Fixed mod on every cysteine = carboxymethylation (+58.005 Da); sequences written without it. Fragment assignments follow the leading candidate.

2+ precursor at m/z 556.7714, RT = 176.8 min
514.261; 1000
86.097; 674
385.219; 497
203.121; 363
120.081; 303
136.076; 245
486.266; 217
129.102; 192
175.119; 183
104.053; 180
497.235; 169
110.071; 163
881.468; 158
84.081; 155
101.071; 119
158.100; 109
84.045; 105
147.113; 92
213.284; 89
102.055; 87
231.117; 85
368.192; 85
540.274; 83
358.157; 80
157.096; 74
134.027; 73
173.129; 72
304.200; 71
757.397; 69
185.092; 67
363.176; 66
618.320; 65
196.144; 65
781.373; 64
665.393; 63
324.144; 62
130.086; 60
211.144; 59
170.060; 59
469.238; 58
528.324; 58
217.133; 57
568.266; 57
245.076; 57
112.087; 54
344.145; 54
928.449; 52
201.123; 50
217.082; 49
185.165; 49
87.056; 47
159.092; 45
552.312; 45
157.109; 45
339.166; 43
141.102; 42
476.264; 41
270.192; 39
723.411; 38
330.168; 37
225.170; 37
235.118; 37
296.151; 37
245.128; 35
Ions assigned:
175.119  y1 +R
618.320  y5
781.373  y6 +Y
928.449  y7 +F
185.092  b2 +SP
157.109  y1-H2O
486.266  y4-NH3
157.096  a2
84.045  imm(Q-NH3)
86.097  imm(L/I)
101.071  imm(Q)
112.087  imm(R-NH3)
120.081  imm(F)
136.076  imm(Y)
First choice: SPFYDLSQR [near certain, 99%]
Modifications: none; Monoisotopic mass: 1111.5298 Da; Mass error: -1.4 ppm; Intensity explained: 30%; Cleavages seen: 4 of 8; Neutral mass: 1111.528 Da; Residues whose order the peaks leave open: S1-P2, D5-Q8

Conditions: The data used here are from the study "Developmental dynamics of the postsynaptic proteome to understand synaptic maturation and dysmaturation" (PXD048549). Organisms in this study: Callithrix jacchus and Mus musculus. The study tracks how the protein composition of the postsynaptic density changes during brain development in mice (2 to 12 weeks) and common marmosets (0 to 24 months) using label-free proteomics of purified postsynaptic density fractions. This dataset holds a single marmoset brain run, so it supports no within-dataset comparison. The sample: health: normal; time: adult; extract: postsynaptic density fraction. The peptides come from proteins digested with trypsin. Instrument: Q Exactive HF-X, HCD.